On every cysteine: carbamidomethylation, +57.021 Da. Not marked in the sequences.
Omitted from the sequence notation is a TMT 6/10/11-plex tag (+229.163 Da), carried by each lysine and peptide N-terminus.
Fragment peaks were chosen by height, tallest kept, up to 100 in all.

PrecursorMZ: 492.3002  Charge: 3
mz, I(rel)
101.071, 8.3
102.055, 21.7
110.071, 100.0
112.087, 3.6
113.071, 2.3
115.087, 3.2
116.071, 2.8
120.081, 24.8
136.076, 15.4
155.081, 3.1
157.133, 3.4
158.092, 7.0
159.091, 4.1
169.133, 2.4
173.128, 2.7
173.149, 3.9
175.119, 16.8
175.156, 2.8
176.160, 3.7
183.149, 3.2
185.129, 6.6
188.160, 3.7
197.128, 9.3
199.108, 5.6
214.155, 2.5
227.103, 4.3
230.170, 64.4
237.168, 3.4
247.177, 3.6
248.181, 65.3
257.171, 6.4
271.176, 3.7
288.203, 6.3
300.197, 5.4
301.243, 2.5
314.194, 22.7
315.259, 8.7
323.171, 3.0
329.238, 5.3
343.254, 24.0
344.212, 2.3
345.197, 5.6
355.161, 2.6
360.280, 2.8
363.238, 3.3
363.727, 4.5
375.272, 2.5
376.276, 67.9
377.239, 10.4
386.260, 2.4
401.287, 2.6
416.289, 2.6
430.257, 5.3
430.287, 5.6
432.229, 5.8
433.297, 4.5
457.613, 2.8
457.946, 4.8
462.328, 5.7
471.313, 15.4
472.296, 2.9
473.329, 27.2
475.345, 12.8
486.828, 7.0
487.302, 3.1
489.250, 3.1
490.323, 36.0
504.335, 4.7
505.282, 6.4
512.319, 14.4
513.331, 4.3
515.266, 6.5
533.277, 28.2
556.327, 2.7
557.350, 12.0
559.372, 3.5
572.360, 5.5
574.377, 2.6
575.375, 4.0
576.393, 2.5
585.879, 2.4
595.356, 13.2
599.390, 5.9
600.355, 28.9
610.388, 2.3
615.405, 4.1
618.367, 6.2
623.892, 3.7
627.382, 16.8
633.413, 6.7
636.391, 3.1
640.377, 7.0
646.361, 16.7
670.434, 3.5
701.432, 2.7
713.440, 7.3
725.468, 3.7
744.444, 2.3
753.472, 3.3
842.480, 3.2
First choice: LQELEGTVK - 99%
Intensity explained: 29% | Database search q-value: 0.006 | Protein's organism: Oreochromis niloticus | Measured neutral mass: 1473.879 Da
What each peak is: 376.276 = y1 | 230.170 = intact tag | 600.355 = b3 | 343.254 = b1 | 102.055 = imm(E) | 471.313 = b2 | 475.345 = y2 | 315.259 = a1 | 101.071 = imm(Q) | 713.440 = b4 | 633.413 = y4 | 572.360 = a3 | 615.405 = y4-18 | 842.480 = b5 | 576.393 = y3 | 744.444 = y5-18

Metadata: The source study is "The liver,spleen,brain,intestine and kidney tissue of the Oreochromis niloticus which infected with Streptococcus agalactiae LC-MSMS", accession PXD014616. Species of origin: Oreochromis niloticus niloticus. The sample: fraction: 10. Digestion enzyme: trypsin. Setup: Q Exactive, HCD.